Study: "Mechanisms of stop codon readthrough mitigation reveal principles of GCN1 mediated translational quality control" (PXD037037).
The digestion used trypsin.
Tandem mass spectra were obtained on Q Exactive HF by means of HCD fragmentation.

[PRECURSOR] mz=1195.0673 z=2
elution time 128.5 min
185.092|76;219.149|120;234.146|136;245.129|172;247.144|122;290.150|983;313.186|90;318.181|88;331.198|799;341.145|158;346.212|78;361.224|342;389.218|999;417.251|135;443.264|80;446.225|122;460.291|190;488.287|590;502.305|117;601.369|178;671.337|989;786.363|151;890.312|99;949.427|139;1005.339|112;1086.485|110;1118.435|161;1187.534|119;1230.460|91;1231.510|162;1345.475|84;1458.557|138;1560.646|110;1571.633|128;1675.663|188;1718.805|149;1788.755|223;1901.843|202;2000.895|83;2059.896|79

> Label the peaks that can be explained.
b(4) 389.218; y(6) 671.337; b(3) 290.150; y(3) 331.198; b(5) 488.287; a(4) 361.224; y(15) 1788.755; y(16) 1901.843; a(5) 460.291; y(14) 1675.663; b(6) 601.369; DPQ internal 341.145; y(7) 786.363; b(15) 1718.805; y(8) 949.427; y(2) 234.146; AFVV internal 417.251; FV internal 247.144; y(4) 446.225; FV-CO internal 219.149; y(10) 1187.534; y(13) 1560.646; y(9) 1086.485; y(3)-H2O 313.186; AFV internal 318.181; y(17) 2000.895; FVV internal 346.212; PS internal 185.092

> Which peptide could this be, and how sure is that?
AAFVVILDDEETHYDPQDPSK (99%)

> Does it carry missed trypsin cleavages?
No missed cleavages.

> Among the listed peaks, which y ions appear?
y2, y3, y4, y6, y7, y8, y9, y10, y13, y14, y15, y16 and y17.

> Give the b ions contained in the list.
b3, b4, b5, b6 and b15.

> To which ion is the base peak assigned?
Ion b(4) is the peak at m/z 389.218: the first 4 residues (AAFV), charge 1+.